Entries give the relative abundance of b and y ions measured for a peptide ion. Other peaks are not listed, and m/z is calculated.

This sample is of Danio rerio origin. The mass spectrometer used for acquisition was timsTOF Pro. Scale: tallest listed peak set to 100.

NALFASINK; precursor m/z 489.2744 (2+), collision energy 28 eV
> 261.156|100 "y2"
> 299.171|50 "b3"
> 374.240|39 "y3"
> 446.240|32 "b4"
> 461.272|84 "y4"
> 532.309|76 "y5"
> 604.309|8 "b6"
> 679.377|79 "y6"
> 717.393|8 "b7"
> 792.461|55 "y7"
> 863.499|8 "y8"

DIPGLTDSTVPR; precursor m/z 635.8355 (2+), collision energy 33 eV
> 272.172|13 "y2"
> 326.171|43 "b3"
> 371.240|26 "y3"
> 383.193|62 "b4"
> 472.288|30 "y4"
> 496.277|71 "b5"
> 559.320|100 "y5"
> 674.347|46 "y6"
> 775.394|72 "y7"
> 888.479|46 "y8"
> 945.500|43 "y9"
> 1042.553|24 "y10"

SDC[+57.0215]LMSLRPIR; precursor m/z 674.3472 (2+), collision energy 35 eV
> 363.097|84 "b3"
> 385.256|34 "y3"
> 476.181|100 "b4"
> 541.357|23 "y4"
> 607.221|51 "b5"
> 654.441|32 "y5"
> 694.253|22 "b6"
> 741.473|32 "y6"
> 872.513|33 "y7"
> 963.439|50 "b8"
> 985.598|10 "y8"
> 1060.491|9 "b9"
> 1173.575|19 "b10"

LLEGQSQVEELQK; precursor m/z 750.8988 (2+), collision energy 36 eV
> 275.171|81 "y2"
> 356.218|86 "b3"
> 388.255|41 "y3"
> 413.239|14 "b4"
> 517.298|45 "y4"
> 541.298|27 "b5"
> 628.330|75 "b6"
> 646.341|40 "y5"
> 745.409|41 "y6"
> 756.389|33 "b7"
> 873.468|38 "y7"
> 960.500|27 "y8"
> 1145.580|100 "y10"
> 1274.622|12 "y11"

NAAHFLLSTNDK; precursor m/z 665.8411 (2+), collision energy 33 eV
> 257.124|36 "b3"
> 262.140|100 "y2"
> 376.183|46 "y3"
> 394.183|90 "b4"
> 477.230|53 "y4"
> 541.252|71 "b5"
> 564.262|47 "y5"
> 654.336|41 "b6"
> 677.346|27 "y6"
> 767.420|14 "b7"
> 790.430|71 "y7"
> 854.452|26 "b8"
> 937.499|37 "y8"
> 1069.542|13 "b10"
> 1074.558|40 "y9"
> 1145.595|60 "y10"
> 1184.569|13 "b11"